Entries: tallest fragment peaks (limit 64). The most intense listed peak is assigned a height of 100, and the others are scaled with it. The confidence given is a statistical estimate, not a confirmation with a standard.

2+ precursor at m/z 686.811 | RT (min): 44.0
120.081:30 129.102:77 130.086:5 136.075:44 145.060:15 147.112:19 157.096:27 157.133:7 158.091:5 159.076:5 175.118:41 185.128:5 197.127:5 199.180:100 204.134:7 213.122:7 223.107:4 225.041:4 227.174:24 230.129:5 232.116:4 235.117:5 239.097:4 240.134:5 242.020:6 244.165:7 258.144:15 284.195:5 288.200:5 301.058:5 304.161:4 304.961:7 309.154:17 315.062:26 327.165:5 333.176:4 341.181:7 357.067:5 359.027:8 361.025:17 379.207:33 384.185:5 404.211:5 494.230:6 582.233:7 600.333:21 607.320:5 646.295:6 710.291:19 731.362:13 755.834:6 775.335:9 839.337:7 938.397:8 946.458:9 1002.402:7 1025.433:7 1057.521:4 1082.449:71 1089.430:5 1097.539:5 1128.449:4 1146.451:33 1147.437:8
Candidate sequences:
#1 LLGSYEQM[Oxidation]MER: uncertain
#2 LLGSYEQMM[Oxidation]ER: outside chance
These differ only in where the modification sits.
From protein: Kinetochore protein Spc24 (Spc24, Q9D083)
Taxon: Mus musculus
Identified fragments under the best match: 199.180: a2; 1082.449: y9-CH4SO; 136.075: imm(Y); 175.118: y1; 1146.451: y9; 227.174: b2; 710.291: y5; 258.144: LGS internal; 775.335: y6-CH4SO; 938.397: y7-CH4SO; 582.233: y4; 1025.433: y8-CH4SO; 1002.402: y7; 839.337: y6; 646.295: y5-CH4SO; 284.195: b3; 240.134: LGS-H2O internal; 158.091: y1-NH3; 1089.430: y8; 304.161: y2; 1128.449: y9-H2O

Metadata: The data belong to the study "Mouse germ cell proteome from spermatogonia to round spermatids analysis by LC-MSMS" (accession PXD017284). The origin of the sample is Mus musculus. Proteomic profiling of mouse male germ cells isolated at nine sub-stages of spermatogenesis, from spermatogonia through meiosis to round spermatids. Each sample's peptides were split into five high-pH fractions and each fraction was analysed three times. Experimental condition: material: male germ cells; fraction: fraction 2. enzyme=trypsin. Instrument = Q Exactive HF; fragmentation = HCD.